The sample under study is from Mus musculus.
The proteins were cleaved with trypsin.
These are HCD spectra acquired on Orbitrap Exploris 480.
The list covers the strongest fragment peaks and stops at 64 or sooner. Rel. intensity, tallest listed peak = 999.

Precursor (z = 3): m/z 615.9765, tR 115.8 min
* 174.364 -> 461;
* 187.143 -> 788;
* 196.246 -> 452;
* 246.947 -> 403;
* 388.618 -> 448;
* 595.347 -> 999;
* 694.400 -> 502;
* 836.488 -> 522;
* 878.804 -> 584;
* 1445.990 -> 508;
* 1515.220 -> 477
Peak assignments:
ion	m/z
y5	595.347
y6	694.400
y8	836.488
a2	187.143
Best candidate: TLSESESFEAAVYTLAK
Confidence: low